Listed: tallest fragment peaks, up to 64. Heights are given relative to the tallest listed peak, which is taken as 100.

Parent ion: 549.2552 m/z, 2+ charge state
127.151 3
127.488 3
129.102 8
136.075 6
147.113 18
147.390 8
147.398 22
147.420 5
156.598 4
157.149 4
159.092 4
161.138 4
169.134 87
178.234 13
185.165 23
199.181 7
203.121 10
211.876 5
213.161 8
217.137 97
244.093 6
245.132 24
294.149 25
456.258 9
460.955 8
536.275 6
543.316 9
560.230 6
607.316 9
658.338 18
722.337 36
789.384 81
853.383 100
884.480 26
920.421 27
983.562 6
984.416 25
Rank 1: LMMDAEIM(+15.99)K [0.99]
PTMs: oxidation on M8
Elemental formula: C45H80N10O15S3
Monoisotopic mass: 1096.4967 Da
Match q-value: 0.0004
Fragment matches:
| m/z | ion |
|---|---|
| 129.102 | y1-H2O |
| 147.113 | y1 |
| 217.137 | a2 |
| 245.132 | b2 |
| 294.149 | y2 |
| 536.275 | y4 |
| 543.316 | y5-CH4SO |
| 607.316 | y5 |
| 658.338 | y6-CH4SO |
| 722.337 | y6 |
| 789.384 | y7-CH4SO |
| 853.383 | y7 |
| 920.421 | y8-CH4SO |
| 984.416 | y8 |

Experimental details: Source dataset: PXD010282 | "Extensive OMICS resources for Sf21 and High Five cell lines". Species listed for the study: Spodoptera frugiperda and Trichoplusia ni. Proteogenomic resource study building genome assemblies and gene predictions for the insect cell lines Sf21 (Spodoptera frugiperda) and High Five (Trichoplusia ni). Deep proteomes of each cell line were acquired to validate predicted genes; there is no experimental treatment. Experimental condition: strain: High Five; material: cells; extract: tryptic peptides, high pH reversed-phase prefractionated; method: MaxQuant Andromeda peak list, HCD FTMS. Enzyme: trypsin. Note that fragments of known charge are reported as if singly charged.